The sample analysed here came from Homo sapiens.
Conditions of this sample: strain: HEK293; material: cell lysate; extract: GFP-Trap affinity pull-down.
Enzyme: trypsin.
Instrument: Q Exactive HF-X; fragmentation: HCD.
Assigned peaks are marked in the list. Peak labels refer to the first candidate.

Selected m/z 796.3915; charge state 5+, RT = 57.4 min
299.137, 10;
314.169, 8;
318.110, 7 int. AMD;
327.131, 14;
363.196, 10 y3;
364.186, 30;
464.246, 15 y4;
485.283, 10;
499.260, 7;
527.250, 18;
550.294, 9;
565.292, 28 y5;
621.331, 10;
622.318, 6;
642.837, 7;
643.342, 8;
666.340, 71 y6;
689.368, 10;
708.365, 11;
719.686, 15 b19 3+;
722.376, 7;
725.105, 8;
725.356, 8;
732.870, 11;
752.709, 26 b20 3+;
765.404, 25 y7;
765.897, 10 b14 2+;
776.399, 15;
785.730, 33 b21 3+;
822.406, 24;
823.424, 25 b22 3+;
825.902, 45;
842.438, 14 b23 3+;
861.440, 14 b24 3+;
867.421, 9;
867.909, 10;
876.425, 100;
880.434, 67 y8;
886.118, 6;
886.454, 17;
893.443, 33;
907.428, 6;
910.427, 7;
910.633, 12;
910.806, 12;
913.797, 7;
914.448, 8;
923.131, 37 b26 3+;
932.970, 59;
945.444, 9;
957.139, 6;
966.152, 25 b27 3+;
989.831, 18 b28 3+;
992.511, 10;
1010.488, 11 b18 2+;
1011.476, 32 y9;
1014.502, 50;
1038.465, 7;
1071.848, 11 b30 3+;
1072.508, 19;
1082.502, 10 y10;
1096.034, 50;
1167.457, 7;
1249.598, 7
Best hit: TFRTERPVNSAALSPNYDHVVLGGGQEAMDVTTTSTR, very high, 99%
Modified residues: none
Share of listed intensity explained: 41%
Cleavages seen: 17 of 36
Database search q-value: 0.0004
Source protein: Eukaryotic translation initiation factor 3 subunit I (EIF3I, Q13347)
Protein positions: 225-261
Protein's organism: Homo sapiens
Measured neutral mass: 3976.921 Da
Order not fixed by the main ion series: T1-S14, P15-D18, G25-Q26, S35-R37